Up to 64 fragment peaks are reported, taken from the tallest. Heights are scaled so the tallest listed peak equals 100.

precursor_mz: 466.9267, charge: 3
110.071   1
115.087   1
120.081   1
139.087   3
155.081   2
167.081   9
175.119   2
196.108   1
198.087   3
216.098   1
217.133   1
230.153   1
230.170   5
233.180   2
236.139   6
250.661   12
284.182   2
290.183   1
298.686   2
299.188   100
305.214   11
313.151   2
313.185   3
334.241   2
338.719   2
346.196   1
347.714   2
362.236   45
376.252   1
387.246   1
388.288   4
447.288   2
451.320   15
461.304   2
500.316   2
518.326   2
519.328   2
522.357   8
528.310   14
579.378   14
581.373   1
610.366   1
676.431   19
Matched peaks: 451.320 (y1 +K(+304.21)), 522.357 (y2 +A), 579.378 (y3 +G), 676.431 (y4 +P), 338.719 (y4^2), 387.246 (y5^2 +P), 362.236 (b1 +(+304.21)-G), 528.310 (b3-H3PO4), 334.241 (a1), 305.214 (intact tag)
Best candidate: (+304.21)-GPS(+79.97)PPGAK(+304.21) (near certain, 99%)
Modified residues: a TMTpro tag on the N-terminus, phosphorylation on S3 and a TMTpro tag on K8
Formula: C47[13C]14H102N11[15N]4O19P
Mass error: +1.3 ppm
Backbone bonds with an ion: 6 of 7
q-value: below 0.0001
Organism: Homo sapiens
Neutral mass: 1397.758 Da

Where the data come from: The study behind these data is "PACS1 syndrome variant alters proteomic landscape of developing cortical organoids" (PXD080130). Organism of origin: Homo sapiens. Recorded for this sample: material: cortical organoids. Digestion enzyme: trypsin. Acquisition: HCD on Orbitrap Fusion Lumos.